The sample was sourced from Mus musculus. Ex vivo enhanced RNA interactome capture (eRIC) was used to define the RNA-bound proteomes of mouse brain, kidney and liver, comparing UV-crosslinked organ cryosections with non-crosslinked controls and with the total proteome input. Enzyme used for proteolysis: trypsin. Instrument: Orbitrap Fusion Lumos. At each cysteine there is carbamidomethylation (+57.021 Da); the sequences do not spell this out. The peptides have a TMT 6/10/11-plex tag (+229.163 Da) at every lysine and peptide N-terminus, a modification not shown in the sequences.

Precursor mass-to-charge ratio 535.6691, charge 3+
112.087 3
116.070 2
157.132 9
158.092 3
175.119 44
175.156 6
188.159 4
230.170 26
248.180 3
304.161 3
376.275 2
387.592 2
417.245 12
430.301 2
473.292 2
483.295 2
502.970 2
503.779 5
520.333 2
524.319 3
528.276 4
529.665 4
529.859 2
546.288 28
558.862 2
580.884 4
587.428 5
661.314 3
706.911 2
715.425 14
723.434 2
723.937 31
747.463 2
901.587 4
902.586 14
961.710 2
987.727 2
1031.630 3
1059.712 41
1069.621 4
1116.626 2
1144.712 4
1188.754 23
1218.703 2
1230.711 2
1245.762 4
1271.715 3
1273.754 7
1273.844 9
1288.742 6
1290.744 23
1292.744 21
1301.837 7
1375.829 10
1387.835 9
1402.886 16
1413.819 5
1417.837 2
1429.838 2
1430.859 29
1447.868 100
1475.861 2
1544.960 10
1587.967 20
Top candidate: KKDELER
Assignment confidence: 0.99
Chemical formula: C62[13C]12H128N15[15N]3O20
Share of listed intensity explained: 34%
Protein match: Small ribosomal subunit protein uS7 (Rps5, P97461)
Taxon: Mus musculus
Measured neutral mass: 1603.985 Da
Interpreted peaks:
112.087 3 immonium R-NH3
116.070 2 unknown
157.132 9 unknown
158.092 3 y1-NH3
175.119 44 y1
175.156 6 unknown
188.159 4 unknown
230.170 26 intact tag
248.180 3 unknown
304.161 3 y2
376.275 2 unknown
387.592 2 unknown
417.245 12 y3
430.301 2 unknown
473.292 2 unknown
483.295 2 unknown
502.970 2 unknown
503.779 5 unknown
520.333 2 unknown
524.319 3 unknown
528.276 4 y4-H2O
529.665 4 prec-H2O 3+
529.859 2 unknown
546.288 28 y4
558.862 2 unknown
580.884 4 unknown
587.428 5 b1
661.314 3 y5
706.911 2 unknown
715.425 14 unknown
723.434 2 unknown
723.937 31 unknown
747.463 2 unknown
901.587 4 unknown
902.586 14 unknown
961.710 2 unknown
987.727 2 unknown
1031.630 3 unknown
1059.712 41 b3
1069.621 4 unknown
1116.626 2 unknown
1144.712 4 unknown
1188.754 23 b4
1218.703 2 unknown
1230.711 2 unknown
1245.762 4 unknown
1271.715 3 unknown
1273.754 7 unknown
1273.844 9 a5
1288.742 6 unknown
1290.744 23 unknown
1292.744 21 unknown
1301.837 7 b5
1375.829 10 unknown
1387.835 9 unknown
1402.886 16 unknown
1413.819 5 unknown
1417.837 2 unknown
1429.838 2 unknown
1430.859 29 unknown
1447.868 100 unknown
1475.861 2 unknown
1544.960 10 unknown
1587.967 20 unknown